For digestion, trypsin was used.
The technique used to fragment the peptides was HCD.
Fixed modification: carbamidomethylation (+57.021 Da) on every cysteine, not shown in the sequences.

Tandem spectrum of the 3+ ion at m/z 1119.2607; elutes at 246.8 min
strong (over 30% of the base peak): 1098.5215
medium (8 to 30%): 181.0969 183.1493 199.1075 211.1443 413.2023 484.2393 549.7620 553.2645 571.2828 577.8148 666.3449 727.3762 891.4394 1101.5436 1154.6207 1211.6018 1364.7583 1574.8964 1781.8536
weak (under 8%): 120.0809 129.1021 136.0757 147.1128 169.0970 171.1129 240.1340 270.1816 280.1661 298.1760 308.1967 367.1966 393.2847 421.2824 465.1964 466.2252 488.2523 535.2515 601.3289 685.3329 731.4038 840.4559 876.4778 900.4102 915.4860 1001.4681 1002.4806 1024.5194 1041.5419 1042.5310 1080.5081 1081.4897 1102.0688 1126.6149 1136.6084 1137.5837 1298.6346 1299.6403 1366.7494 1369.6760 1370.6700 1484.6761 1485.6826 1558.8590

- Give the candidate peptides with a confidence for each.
  PAAPSFGVLSNLPLPIPTVDASIPTSQNGFGYK, 0.99

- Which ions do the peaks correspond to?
  m/z 147.1128: y1
m/z 367.1966: y3
m/z 685.3329: y6
m/z 900.4102: y8
m/z 1001.4681: y9
m/z 1098.5215: y10
m/z 549.7620: y10^2
m/z 1211.6018: y11
m/z 1298.6346: y12
m/z 1369.6760: y13
m/z 1781.8536: y17
m/z 891.4394: y17^2
m/z 169.0970: b2
m/z 240.1340: b3
m/z 571.2828: b6
m/z 727.3762: b8
m/z 840.4559: b9
m/z 1041.5419: b11
m/z 1154.6207: b12
m/z 1364.7583: b14
m/z 1574.8964: b16
m/z 129.1021: y1-H2O
m/z 1080.5081: y10-H2O
m/z 1081.4897: y10-NH3
m/z 1024.5194: b11-NH3
m/z 1136.6084: b12-H2O
m/z 1137.5837: b12-NH3
m/z 171.1129: PT-CO internal
m/z 181.0969: PT-H2O internal
m/z 183.1493: LP-CO internal
m/z 199.1075: PT internal
m/z 211.1443: LP internal
m/z 270.1816: GVL internal
m/z 280.1661: PTV-H2O internal
m/z 298.1760: PTV internal
m/z 308.1967: PLP internal
m/z 413.2023: PTVD internal
m/z 421.2824: LPLP internal
m/z 484.2393: PTVDA internal
m/z 488.2523: PSFGV internal
m/z 120.0809: imm(F)
m/z 136.0757: imm(Y)
m/z 1299.6403: y12 13C
m/z 1370.6700: y13 13C

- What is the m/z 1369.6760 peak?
  m/z 1369.6760 is labelled y13, which refers to the last 13 residues (ASIPTSQNGFGYK), charge 1+.

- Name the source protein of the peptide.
  Vacuolar protein sorting-associated protein 37A (VPS37A, Q8NEZ2), residues 191 to 223.

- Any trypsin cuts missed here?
  None.

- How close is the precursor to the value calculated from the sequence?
  Against the calculated m/z of 1119.2573, the error is +3.1 ppm.